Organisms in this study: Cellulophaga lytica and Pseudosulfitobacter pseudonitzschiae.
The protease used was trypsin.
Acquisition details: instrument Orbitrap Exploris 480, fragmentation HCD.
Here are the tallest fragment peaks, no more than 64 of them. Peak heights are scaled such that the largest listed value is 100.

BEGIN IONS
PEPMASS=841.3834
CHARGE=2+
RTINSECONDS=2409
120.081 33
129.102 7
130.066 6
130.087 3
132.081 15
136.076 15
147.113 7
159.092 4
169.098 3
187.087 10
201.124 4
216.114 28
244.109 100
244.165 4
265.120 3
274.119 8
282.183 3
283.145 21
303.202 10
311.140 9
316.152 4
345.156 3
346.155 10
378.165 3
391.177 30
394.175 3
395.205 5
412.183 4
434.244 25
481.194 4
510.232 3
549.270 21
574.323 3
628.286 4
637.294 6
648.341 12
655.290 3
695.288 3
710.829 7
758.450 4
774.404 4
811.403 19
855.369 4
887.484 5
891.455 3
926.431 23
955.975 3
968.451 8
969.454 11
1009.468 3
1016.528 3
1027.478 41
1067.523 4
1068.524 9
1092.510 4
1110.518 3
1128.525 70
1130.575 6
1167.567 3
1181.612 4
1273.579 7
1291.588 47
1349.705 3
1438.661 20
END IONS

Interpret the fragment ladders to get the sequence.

Precursor (2+) at m/z 841.3834: neutral mass 1680.752 Da.

For the y series, read from the C-terminus and start from water plus a proton (19.018):
y1 147.113: +128.095 = K
y? 303.202: +156.089 = possibly R, or G + V (order not shown)
y? 434.244: +131.042 = M
y? 549.270: +115.026 = D
y? 648.341: +99.071 = V
y? 811.403: +163.062 = Y
y? 926.431: +115.028 = D
y? 1027.478: +101.047 = T
y? 1128.525: +101.047 = T
y? 1291.588: +163.063 = Y
y? 1438.661: +147.073 = F
Spacing between the final y ion and MH+: 243.10 = possibly D + Q, or E + N, or G + W (order not shown)

From a start of one proton (1.007), the b ions read from the N-terminal end:
b2 244.109: +243.102 = possibly D + Q, or E + N, or G + W (order not shown)
b3 391.177: +147.068 = F
b5 655.290: +264.113 = possibly T + Y (order not shown)

Reading, N- to C-terminus: [gap 243.102]FYTTDYVDM[gap 156.089]K (unresolved stretches are given as masses).

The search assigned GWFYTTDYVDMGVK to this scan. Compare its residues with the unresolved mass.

GW accounts for the 243.102 gap (calc. 243.101).
GV accounts for the 156.089 gap (calc. 156.090).
Total: 1680.749 Da calculated, 1680.752 Da from the precursor.

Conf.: 99%
Peak annotations:
mz,ion
120.081,Imm-F
129.102,y1-H2O
130.087,y1-NH3
136.076,Imm-Y
147.113,y1
159.092,Imm-W
216.114,a2
244.109,b2
265.120,internal YT
283.145,internal FY-CO
303.202,y3
311.140,internal FY
378.165,internal DYV
391.177,b3
434.244,y4
481.194,internal YTTD
549.270,y5
637.294,y11-H2O++
648.341,y6
655.290,b5
710.829,y12-H2O++
811.403,y7
926.431,y8
1009.468,y9-H2O
1027.478,y9
1110.518,y10-H2O
1128.525,y10
1273.579,y11-H2O
1291.588,y11
1438.661,y12
Likely co-fragmented peptide: LSDIADNKYFLLNEEAINEAIK/3 at m/z 841.77, with b2 201.124, b3 316.152, y5 574.323, y8 887.484, y9 1016.528, y10 1130.575, b10 1167.567